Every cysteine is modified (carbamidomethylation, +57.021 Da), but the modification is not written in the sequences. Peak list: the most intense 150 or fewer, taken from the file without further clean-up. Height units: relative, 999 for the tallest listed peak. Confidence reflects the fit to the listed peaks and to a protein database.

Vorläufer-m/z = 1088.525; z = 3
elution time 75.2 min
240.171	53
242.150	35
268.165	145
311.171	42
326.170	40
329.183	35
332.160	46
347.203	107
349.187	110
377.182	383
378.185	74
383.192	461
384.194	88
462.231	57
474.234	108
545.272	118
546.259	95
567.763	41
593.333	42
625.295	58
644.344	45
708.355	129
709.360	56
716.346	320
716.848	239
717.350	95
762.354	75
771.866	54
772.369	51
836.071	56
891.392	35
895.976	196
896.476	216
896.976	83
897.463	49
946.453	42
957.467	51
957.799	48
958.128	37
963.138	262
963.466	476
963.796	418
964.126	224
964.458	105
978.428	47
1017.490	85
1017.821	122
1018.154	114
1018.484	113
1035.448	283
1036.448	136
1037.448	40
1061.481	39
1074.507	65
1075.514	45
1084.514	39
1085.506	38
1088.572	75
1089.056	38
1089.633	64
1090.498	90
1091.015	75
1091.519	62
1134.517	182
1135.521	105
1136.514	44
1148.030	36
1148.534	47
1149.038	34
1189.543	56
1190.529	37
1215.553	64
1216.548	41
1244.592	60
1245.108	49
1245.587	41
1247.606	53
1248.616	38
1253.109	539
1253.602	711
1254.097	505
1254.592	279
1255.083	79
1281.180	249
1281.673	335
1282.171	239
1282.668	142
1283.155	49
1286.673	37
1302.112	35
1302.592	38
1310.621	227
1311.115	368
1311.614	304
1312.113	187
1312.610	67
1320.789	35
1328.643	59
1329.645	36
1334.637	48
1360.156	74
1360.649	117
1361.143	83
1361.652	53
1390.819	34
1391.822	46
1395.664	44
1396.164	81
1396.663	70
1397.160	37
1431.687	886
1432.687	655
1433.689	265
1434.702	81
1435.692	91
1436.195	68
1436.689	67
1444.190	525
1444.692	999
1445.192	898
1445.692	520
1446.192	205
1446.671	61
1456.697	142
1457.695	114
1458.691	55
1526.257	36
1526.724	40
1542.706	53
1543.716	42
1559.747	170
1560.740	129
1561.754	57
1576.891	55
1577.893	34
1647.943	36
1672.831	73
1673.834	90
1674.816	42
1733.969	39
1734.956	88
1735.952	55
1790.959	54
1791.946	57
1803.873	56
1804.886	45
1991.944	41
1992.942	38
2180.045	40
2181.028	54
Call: (+43.01)-GIYPAVDPLDSTSTMLQPSIVGSEHYDTAR (prob. 85%)
Mods: carbamylation on the N-terminus | Chemical formula: C141H219N37O50S | Theoretical neutral mass: 3262.5452 Da | Share of listed intensity explained: 69% | Bond coverage: 23 of 29 | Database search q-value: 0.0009 | Protein: ATP synthase subunit beta (atpD, P26527) | Position in protein: 350-379 | Taxon: Synechocystis sp.
Peak identities: 242.150 int LQ, 268.165 int PAV, 326.170 int DPL, 332.160 int YPA, 347.203 y3, 349.187 a3, 377.182 b3, 378.185 b3 isotope, 383.192 int PAVD, 384.194 int PAVD isotope, 462.231 y4, 474.234 b4, 545.272 b5, 567.763 y10²⁺, 593.333 int PAVDPL, 625.295 y5, 644.344 b6, 716.346 y13²⁺, 716.848 y13²⁺ isotope, 717.350 y13²⁺ 2nd isotope, 762.354 y6, 771.866 y14-NH3²⁺, 772.369 y14-NH3²⁺ isotope, 891.392 y7, 978.428 y8, 1017.490 y28³⁺, 1017.821 y28³⁺ isotope, 1018.154 y28³⁺ 2nd isotope, 1018.484 y28³⁺ 3rd isotope, 1035.448 y9, 1036.448 y9 isotope, 1037.448 y9 2nd isotope, 1134.517 y10, 1135.521 y10 isotope, 1148.030 y21²⁺, 1148.534 y21²⁺ isotope, 1149.038 y21²⁺ 2nd isotope, 1244.592 y23-NH3²⁺, 1247.606 y11, 1248.616 y11 isotope, 1253.109 y23²⁺, 1253.602 y23²⁺ isotope, 1254.097 y23²⁺ 2nd isotope, 1254.592 y23²⁺ 3rd isotope, 1310.621 y24²⁺, 1311.115 y24²⁺ isotope, 1311.614 y24²⁺ 2nd isotope, 1312.113 y24²⁺ 3rd isotope, 1334.637 y12, 1360.156 y25²⁺, 1360.649 y25²⁺ isotope, 1361.143 y25²⁺ 2nd isotope, 1361.652 y25²⁺ 3rd isotope, 1395.664 y26²⁺, 1396.164 y26²⁺ isotope, 1396.663 y26²⁺ 2nd isotope, 1397.160 y26²⁺ 3rd isotope, 1431.687 y13, 1432.687 y13 isotope, 1433.689 y13 2nd isotope, 1434.702 y13 3rd isotope, 1435.692 y27-NH3²⁺, 1436.195 y27-NH3²⁺ isotope, 1436.689 y27-NH3²⁺ 2nd isotope, 1444.190 y27²⁺, 1444.692 y27²⁺ isotope, 1445.192 y27²⁺ 2nd isotope, 1445.692 y27²⁺ 3rd isotope, 1542.706 y14-NH3, 1543.716 y14-NH3 isotope, 1559.747 y14, 1560.740 y14 isotope, 1561.754 y14 2nd isotope, 1672.831 y15, 1673.834 y15 isotope, 1803.873 y16, 1804.886 y16 isotope, 1991.944 y18, 1992.942 y18 isotope, 2180.045 y20

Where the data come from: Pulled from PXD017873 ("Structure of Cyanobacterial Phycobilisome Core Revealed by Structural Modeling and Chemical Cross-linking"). The sample material stems from Synechocystis sp. PCC 6803 substr. GT-S. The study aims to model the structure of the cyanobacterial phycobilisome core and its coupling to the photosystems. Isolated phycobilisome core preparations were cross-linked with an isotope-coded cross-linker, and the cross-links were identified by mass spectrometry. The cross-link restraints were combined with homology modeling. Recorded for this sample: treatment: BS3 chemical cross-linking. Enzymatic digestion was performed using trypsin. The data come from Q Exactive HF.